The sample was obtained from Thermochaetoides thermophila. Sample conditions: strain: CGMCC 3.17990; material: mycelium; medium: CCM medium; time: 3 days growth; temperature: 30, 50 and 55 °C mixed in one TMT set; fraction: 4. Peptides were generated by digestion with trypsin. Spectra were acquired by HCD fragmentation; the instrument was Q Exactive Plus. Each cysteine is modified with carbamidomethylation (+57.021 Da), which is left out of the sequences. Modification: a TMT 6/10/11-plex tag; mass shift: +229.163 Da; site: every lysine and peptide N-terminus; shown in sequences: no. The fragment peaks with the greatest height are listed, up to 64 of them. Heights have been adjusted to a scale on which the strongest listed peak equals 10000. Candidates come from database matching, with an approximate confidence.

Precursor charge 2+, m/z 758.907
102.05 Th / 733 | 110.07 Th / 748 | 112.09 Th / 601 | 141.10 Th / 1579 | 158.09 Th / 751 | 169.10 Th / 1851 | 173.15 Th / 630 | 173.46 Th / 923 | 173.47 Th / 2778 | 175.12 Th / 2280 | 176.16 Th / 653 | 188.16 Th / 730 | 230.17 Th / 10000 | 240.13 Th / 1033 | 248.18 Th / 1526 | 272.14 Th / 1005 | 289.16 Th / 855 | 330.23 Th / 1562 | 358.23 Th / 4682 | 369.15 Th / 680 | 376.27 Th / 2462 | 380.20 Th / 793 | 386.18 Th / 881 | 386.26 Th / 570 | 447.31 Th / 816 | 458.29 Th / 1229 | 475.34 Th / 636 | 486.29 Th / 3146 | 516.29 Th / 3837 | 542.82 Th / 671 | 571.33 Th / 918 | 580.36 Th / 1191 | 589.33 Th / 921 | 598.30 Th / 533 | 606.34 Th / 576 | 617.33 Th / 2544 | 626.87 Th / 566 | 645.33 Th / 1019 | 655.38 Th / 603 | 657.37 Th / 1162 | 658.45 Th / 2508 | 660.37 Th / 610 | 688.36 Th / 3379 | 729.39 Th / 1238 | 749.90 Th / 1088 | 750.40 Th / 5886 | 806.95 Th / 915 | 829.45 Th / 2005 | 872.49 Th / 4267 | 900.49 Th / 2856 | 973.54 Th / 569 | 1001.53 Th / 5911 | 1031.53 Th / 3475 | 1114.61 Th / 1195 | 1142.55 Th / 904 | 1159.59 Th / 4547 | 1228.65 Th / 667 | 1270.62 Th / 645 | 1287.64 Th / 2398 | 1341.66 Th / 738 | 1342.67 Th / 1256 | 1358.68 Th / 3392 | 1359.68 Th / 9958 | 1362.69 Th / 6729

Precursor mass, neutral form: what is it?
Mass (neutral) 1515.799 Da, computed as (m/z − 1.00728) × 2.

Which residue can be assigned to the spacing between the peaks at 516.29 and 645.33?
Gap 129.04: glutamate (E), residue mass 129.04.

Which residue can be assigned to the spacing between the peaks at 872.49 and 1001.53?
Gap of 129.04 observed, consistent with residue mass 129.04 for glutamate (E).

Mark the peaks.
mz,ion
102.05,imm E
112.09,imm R-NH3
158.09,y1-NH3+
175.12,y1+
230.17,intact tag
272.14,y2-NH3+
289.16,y2+
330.23,a1+
358.23,b1+
386.18,y3-NH3+
458.29,a2+
486.29,b2+
516.29,y4+
589.33,a3+
617.33,b3+
645.33,y5+
660.37,a4+
688.36,b4+
749.90,parent-H2O++
750.40,parent-NH3++
829.45,y7+
872.49,b6+
900.49,y8+
973.54,a7+
1001.53,b7+
1031.53,y9+
1114.61,b8+
1142.55,y10-NH3+
1159.59,y10+
1228.65,b9+

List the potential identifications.
- QQMAAIELNNR (0.99)

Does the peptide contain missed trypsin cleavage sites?
The peptide contains none.

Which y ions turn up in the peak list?
y1, y2, y4, y5, y7, y8, y9 and y10.

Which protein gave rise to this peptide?
NOT2/NOT3/NOT5 C-terminal domain-containing protein (CTHT_0033050, G0S5I2, Chaetomium thermophilum), residues 290 to 300.